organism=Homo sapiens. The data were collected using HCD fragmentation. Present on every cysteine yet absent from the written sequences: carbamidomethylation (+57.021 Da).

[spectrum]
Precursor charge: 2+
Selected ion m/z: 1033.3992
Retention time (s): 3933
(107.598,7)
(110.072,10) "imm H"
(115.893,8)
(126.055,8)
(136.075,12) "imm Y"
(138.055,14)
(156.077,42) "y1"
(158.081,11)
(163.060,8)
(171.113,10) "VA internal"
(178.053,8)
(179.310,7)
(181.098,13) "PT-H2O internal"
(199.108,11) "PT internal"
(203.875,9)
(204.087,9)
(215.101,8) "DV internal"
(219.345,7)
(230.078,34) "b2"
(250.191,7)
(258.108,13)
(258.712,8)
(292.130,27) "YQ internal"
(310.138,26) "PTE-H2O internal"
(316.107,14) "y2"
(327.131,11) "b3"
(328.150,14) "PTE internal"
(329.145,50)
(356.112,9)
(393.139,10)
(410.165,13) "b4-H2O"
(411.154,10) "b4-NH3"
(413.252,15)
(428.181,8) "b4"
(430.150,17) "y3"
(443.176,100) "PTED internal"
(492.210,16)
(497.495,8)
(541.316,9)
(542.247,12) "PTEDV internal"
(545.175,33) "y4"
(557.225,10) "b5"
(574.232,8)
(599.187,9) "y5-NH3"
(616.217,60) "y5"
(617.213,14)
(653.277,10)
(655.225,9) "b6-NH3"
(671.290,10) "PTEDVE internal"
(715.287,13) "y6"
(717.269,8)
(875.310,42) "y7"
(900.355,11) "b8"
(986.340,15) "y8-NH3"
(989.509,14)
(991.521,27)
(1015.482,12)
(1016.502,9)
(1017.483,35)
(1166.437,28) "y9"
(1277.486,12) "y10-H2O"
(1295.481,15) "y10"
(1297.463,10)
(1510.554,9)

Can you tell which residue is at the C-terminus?
H, that is, histidine.

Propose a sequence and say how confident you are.
DNPTEDVEYQCVADNCH, 99%

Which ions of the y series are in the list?
y1, y2, y3, y4, y5, y6, y7, y9 and y10.

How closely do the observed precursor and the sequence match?
The calculated m/z is 1033.3967, so the error is +2.4 ppm.